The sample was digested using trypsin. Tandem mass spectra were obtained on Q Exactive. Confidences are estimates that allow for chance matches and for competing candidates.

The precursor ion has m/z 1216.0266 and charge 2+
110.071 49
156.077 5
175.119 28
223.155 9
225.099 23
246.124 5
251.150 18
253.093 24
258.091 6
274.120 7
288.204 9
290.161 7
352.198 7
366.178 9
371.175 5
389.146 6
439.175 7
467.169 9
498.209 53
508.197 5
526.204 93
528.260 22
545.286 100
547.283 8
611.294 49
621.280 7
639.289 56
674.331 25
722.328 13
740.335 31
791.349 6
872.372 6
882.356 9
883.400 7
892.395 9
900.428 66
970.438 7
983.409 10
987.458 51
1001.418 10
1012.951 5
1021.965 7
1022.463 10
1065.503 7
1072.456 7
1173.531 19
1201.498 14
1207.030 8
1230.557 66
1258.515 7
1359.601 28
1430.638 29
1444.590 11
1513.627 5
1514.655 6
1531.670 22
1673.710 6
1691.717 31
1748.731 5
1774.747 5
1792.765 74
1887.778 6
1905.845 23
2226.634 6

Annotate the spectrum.
y1 +R 175.12; y2 +L 288.20; y4 +PC[+57.0215] 545.29; y5 +E 674.33; y7 +PE 900.43; y8 +S 987.46; y9 +W 1173.53; y10 +G 1230.56; y11 +E 1359.60; y12 +A 1430.64; y13 +T 1531.67; y14 +C[+57.0215] 1691.72; y15 +T 1792.77; y16 +L 1905.85; y17^2+ +H 1021.97; b2 +SW 274.12; b3 +D 389.15; b4 +H 526.20; b5 +L 639.29; b6 +T 740.34; b8 +C[+57.0215]T 1001.42; b9 +A 1072.46; b10 +E 1201.50; b11 +G 1258.52; b12 +W 1444.59; y4-NH3 528.26; y7-NH3 883.40; y8-NH3 970.44; y13-NH3 1514.66; y14-H2O 1673.71; y15-H2O 1774.75; y17-H2O^2+ 1012.95; b4-H2O 508.20; b5-H2O 621.28; b6-H2O 722.33; b7-H2O 882.36; b8-H2O 983.41; b13-H2O 1513.63; a2 246.12; a4 498.21; a5 611.29; prec-H2O^2+ 1207.03; HL-CO internal 223.16; DH-CO internal 225.10; HL internal 251.15; DH internal 253.09; PC[+57.0215] internal 258.09; HLT internal 352.20; DHL internal 366.18; PC[+57.0215]L internal 371.18; WDH internal 439.18; Imm-H 110.07; y17^2+ 13C 1022.46

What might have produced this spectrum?
SWDHLTC[+57.0215]TAEGWSPEEPC[+57.0215]LR (very high, 99%)

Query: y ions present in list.
y1, y2, y4, y5, y7, y8, y9, y10, y11, y12, y13, y14, y15, y16 and y17.

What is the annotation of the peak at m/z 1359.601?
m/z 1359.601, ion y11, the last 11 residues (EGWSPEEPCLR), charge 1+.

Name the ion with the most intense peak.
You are looking at y4 at m/z 545.286, which corresponds to the last 4 residues (PCLR), charge 1+.